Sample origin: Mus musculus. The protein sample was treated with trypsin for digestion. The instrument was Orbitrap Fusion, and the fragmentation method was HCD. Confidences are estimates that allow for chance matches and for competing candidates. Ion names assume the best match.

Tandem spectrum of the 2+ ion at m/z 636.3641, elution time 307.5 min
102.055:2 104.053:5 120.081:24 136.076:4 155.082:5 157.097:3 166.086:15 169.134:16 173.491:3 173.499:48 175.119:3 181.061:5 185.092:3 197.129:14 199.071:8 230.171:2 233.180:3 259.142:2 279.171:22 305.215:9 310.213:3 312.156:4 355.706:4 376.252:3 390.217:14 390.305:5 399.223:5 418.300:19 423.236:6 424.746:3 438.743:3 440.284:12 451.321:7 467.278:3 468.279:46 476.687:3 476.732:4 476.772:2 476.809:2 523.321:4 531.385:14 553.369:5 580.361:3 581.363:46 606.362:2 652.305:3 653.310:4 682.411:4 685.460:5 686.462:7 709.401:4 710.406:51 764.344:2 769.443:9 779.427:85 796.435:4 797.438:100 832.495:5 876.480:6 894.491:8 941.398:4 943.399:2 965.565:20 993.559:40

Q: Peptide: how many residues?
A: Residues: 8.

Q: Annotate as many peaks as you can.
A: y1 +F (166.086); y2 +L (279.171); b1 +(+304.21)-Y (468.279); b2 +I (581.363); b3 +E (710.406); b4 +S (797.438); b5 +P (894.491); b6 +V (993.559); b4-H2O (779.427); b5-H2O (876.480); a1 (440.284); a2 (553.369); a3 (682.411); a4 (769.443); a6 (965.565); internal SP-CO (157.097); internal PV-CO (169.134); internal SP (185.092); internal PV (197.129); internal PVL (310.213); imm E (102.055); imm F (120.081); imm Y (136.076); tag ion (305.215)

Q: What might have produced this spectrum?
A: (+304.21)-YIESPVLF (confidence 0.99)

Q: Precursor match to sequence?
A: Against the calculated m/z of 636.3640, the error is +0.2 ppm.

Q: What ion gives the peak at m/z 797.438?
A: m/z 797.438 is assigned as b4, that is, the first 4 residues (YIES), charge 1+.